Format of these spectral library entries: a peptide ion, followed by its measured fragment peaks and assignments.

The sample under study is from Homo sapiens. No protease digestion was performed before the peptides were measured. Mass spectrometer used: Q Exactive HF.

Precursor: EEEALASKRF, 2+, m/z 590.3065
84.045: 40.0 "Imm-E-H2O"
84.081: 39.9 "Imm-K-NH3"
86.097: 53.2 "Imm-L/I"
101.071: 7.7
102.055: 49.1 "a1"
104.053: 8.6
110.072: 30.4
120.081: 40.7 "Imm-F"
129.102: 76.2
136.076: 30.7
167.081: 7.8
171.077: 10.1
173.092: 10.5 "internal EA-CO"
182.081: 7.4
189.087: 22.1
195.076: 13.9
201.087: 17.9 "internal EA"
213.087: 24.3
217.081: 8.7
231.097: 35.2 "a2"
241.082: 63.2 "b2-H2O"
259.092: 39.4 "b2"
322.188: 8.3 "y2"
370.125: 45.1 "b3-H2O"
388.134: 17.9 "b3"
406.247: 6.7
441.161: 31.1 "b4-H2O"
452.757: 6.8
503.775: 7.2
537.314: 35.6 "y4"
608.352: 100.0 "y5"
721.436: 56.2 "y6"
753.330: 7.4
762.840: 7.1
792.471: 62.6 "y7"
921.510: 42.8 "y8"
964.518: 13.9
1032.536: 14.7 "y9-H2O"
1091.767: 8.1
1161.588: 17.1
Confidence in the match: near certain